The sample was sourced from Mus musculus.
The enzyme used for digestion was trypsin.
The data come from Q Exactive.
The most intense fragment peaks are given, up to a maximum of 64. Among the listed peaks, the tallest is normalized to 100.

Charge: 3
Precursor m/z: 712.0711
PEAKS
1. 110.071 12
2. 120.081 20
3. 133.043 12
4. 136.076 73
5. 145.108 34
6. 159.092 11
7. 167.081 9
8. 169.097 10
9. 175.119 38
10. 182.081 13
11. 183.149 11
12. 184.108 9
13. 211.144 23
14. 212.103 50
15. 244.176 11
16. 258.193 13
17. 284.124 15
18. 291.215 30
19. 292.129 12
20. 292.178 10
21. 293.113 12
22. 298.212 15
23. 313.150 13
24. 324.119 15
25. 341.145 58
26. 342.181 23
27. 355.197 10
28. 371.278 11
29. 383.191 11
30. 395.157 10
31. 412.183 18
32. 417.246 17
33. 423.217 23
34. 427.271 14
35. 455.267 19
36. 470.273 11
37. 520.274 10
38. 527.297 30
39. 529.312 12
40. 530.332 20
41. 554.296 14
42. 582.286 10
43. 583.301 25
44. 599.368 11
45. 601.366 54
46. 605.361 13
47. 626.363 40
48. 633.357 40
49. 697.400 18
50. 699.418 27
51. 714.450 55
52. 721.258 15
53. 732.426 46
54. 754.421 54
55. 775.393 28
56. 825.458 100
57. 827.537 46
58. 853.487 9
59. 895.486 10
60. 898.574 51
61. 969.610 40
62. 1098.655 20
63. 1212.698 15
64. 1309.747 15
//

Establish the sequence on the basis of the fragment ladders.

The 3+ precursor at m/z 712.0711 corresponds to a neutral mass of 2133.191 Da.

In the y series, reading runs from the C-terminus and begins at water plus a proton (19.018):
y1 175.119: +156.101 = R
y3 417.246: +242.127 = maybe E + L/I; order not shown
y4 530.332: +113.086 = L/I
y5 601.366: +71.034 = A
y6 714.450: +113.084 = L/I
y7 827.537: +113.087 = L/I
y8 898.574: +71.037 = A
y9 969.610: +71.036 = A
y10 1098.655: +129.045 = E
y11 1212.698: +114.043 = N
y12 1309.747: +97.049 = P
The whole peptide (MH+) lies 824.45 above the last y ion, matching residues not identified by this step

b series, reading in from the N-terminus, initial value a proton (1.007):
b1 244.176: +243.169 = V with the terminal +144.10
b3 470.273: +226.097 = maybe E + P; order not shown
b4 527.297: +57.024 = G
b5 626.363: +99.066 = V
b6 697.400: +71.037 = A
b7 754.421: +57.021 = G
b8 825.458: +71.037 = A

So far the sequence reads (+144.10)-V<226.097>GVAGAPNEAALLAL<242.127>R, with masses in place of the unread parts. Leu and Ile weigh the same, so both are written L.

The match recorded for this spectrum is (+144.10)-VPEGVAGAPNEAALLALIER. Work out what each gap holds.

226.097 = PE (calculated 226.095)
242.127 = IE (calculated 242.127)
Peptide mass: 2133.192 Da (calculated).

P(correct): 99%
Peak labels: whole tag at 145.11, int(AP) at 169.10, y1+ at 175.12, int(PN-CO) at 184.11, int(PN) at 212.10, b1+ at 244.18, int(PEG) at 284.12, y5-H2O++ at 292.18, int(ALL) at 298.21, int(PNE) at 341.15, int(PEGV) at 383.19, int(APNE) at 412.18, y3+ at 417.25, b3+ at 470.27, b4+ at 527.30, y4+ at 530.33, y5+ at 601.37, b5+ at 626.36, b6+ at 697.40, y6+ at 714.45, b7+ at 754.42, b8+ at 825.46, y7+ at 827.54, y8+ at 898.57, y9+ at 969.61, y10+ at 1098.66, y11+ at 1212.70, y12+ at 1309.75